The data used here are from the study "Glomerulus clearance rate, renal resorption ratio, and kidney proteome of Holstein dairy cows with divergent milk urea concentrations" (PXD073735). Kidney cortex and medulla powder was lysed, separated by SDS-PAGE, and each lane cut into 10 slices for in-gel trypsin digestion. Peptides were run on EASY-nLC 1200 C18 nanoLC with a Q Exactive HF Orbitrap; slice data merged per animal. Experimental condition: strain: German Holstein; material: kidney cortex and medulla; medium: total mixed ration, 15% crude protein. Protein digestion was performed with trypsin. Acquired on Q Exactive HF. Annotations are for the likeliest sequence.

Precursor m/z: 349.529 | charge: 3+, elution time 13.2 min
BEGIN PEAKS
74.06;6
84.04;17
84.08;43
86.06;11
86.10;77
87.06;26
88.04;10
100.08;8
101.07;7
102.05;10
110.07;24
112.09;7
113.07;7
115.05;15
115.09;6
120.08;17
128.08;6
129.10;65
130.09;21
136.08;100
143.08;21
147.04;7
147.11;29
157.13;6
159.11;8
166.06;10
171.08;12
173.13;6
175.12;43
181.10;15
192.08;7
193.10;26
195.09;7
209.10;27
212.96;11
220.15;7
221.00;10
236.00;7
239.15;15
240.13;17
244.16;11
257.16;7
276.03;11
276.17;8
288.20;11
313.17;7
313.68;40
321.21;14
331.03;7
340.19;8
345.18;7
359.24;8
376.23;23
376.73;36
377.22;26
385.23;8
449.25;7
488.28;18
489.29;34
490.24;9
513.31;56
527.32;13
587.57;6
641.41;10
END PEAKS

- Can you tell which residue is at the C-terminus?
  R (arginine).

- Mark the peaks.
  - immonium Y, 136.08
- immonium L/I, 86.10
- y_4, 513.31
- immonium K-NH3, 84.08
- y_1, 175.12
- y_6-NH3^2+, 376.73
- a_2, 87.06
- immonium Q-NH3, 84.04
- b_2, 115.05
- y_5^2+, 321.21
- y_2, 288.20
- y_5, 641.41
- y_6^2+, 385.23
- y_4^2+, 257.16
- immonium R-NH3, 112.09
- immonium Q, 101.07

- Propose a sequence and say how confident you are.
  GGYQKPQIR 99%

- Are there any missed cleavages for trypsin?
  Zero missed sites.

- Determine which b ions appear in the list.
  b2.